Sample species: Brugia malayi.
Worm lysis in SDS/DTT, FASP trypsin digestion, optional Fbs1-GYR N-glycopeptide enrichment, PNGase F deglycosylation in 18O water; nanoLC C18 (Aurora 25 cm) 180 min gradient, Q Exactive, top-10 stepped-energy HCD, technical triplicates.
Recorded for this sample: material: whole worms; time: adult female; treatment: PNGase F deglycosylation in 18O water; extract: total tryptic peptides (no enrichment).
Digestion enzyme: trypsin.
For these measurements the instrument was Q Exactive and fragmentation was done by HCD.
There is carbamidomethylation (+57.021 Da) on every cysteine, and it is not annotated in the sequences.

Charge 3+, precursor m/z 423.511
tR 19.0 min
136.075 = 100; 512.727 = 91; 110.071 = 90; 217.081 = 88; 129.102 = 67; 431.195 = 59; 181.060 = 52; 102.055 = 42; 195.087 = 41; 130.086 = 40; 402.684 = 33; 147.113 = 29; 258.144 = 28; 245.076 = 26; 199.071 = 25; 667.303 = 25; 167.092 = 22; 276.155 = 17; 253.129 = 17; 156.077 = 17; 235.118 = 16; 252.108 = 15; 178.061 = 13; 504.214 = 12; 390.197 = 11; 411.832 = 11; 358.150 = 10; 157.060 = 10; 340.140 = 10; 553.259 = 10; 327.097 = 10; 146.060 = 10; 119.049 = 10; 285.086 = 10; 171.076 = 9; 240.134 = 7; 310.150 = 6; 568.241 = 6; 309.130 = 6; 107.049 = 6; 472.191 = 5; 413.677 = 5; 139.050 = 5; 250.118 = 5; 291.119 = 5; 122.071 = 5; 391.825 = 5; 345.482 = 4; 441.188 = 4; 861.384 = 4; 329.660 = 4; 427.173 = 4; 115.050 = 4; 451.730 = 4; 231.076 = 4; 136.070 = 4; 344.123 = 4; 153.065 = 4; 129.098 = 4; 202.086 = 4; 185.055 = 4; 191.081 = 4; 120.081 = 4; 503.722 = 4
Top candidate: DEYGHNYNEK
Match probability: 99%
Next best: n/a
Modifications: none; Chemical formula: C54H73N15O21; Calculated monoisotopic mass: 1267.5105 Da; Bond coverage: 8 of 9; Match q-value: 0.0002; Taxon: Brugia malayi; Neutral mass: 1267.511 Da
Assigned peaks:
* 147.113 = y1
* 276.155 = y2
* 390.197 = y3
* 553.259 = y4
* 667.303 = y5
* 402.684 = y6 2+
* 861.384 = y7
* 431.195 = y7 2+
* 512.727 = y8 2+
* 245.076 = b2
* 129.102 = y1-H2O
* 130.086 = y1-NH3
* 258.144 = y2-H2O
* 503.722 = y8-H2O 2+
* 504.214 = y8-NH3 2+
* 568.241 = y9-H2O 2+
* 217.081 = a2
* 167.092 = int GH-CO
* 195.087 = int GH
* 252.108 = int HN
* 309.130 = int GHN
* 358.150 = int YGH
* 472.191 = int YGHN
* 102.055 = E immonium
* 110.071 = H immonium
* 136.075 = Y immonium